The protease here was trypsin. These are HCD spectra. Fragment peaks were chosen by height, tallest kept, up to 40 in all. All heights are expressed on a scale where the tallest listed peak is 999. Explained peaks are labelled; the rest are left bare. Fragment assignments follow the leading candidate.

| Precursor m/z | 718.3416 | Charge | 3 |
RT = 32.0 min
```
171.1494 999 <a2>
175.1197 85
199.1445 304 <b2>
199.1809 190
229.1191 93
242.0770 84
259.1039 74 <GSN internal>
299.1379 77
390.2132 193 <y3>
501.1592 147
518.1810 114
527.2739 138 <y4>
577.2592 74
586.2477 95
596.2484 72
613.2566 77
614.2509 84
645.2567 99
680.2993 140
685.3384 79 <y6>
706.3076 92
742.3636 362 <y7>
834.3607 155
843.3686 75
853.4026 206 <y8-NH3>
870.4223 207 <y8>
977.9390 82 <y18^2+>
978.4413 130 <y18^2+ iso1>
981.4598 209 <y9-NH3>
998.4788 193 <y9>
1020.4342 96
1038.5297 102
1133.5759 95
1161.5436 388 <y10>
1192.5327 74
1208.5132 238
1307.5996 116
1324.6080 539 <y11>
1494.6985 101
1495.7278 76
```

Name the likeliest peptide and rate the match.
VVDSGSNGIYYQQGGTHGWK
Confidence: 0.99

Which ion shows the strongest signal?
m/z 171.1494 is due to a2, that is, the first 2 residues (VV), charge 1+, minus CO.

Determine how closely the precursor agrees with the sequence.
The theoretical m/z is 718.3397, which gives an error of +2.6 ppm.

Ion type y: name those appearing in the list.
y3, y4, y6, y7, y8, y9, y10, y11 and y18.